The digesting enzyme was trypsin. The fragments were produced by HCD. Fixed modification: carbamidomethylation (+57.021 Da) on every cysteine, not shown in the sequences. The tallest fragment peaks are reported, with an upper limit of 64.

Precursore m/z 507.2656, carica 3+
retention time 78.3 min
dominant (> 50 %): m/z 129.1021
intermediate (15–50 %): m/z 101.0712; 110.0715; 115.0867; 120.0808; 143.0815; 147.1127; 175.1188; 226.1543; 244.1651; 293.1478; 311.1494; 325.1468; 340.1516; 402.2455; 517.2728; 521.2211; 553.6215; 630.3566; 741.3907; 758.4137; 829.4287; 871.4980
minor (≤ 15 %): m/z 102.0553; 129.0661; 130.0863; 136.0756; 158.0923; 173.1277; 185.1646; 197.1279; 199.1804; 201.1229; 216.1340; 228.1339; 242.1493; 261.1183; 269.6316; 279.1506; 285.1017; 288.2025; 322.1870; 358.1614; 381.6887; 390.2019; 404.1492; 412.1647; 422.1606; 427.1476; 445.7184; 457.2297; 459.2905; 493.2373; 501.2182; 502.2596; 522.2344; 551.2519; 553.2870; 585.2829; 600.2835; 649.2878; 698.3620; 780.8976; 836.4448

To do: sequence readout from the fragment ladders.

Precursor m/z 507.2656, charge 3+, neutral mass 1518.775 Da.

For the y series, read from the C-terminus and start from water plus a proton (19.018):
y1 175.1188: +156.1010 = R
y2 288.2025: +113.0837 = L/I
y3 402.2455: +114.0430 = N
y4 517.2728: +115.0273 = D
y5 630.3566: +113.0838 = L/I
y6 758.4137: +128.0571 = Q
y7 871.4980: +113.0843 = L/I
From the final y ion to the full peptide (MH+): 648.28 = unidentified residues

With a proton (1.007) as the starting point, the b ladder from the N-terminus reads:
b2 285.1017: +284.0944 = tentatively H + M(+15.99), order unknown
b3 422.1606: +137.0589 = H
b5 649.2878: +227.1272 = tentatively A + R, or L/I + N, or Q + V, order unknown

Putting the steps together: [284.0944]H[227.1272]LQLDNLR. This is not a full sequence. Read L as L or I.

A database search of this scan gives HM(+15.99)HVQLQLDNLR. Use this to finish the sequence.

HM(+15.99) accounts for the 284.0944 gap (calc. 284.094).
VQ accounts for the 227.1272 gap (calc. 227.127).
Total: 1518.773 Da calculated, 1518.775 Da from the precursor.

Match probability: 99%
Marked peaks: {"y1": 175.1188, "y2": 288.2025, "y3": 402.2455, "y4": 517.2728, "y5": 630.3566, "y6": 758.4137, "y7": 871.4980, "b2": 285.1017, "b3": 422.1606, "b4²⁺": 261.1183, "b5": 649.2878, "b5²⁺": 325.1468, "b6²⁺": 381.6887, "b7²⁺": 445.7184, "b8²⁺": 502.2596, "y1-NH3": 158.0923, "y6-NH3": 741.3907, "b3-CH4SO": 358.1614, "b3-H2O": 404.1492, "b4-CH4SO": 457.2297, "imm(Q)": 101.0712, "imm(H)": 110.0715}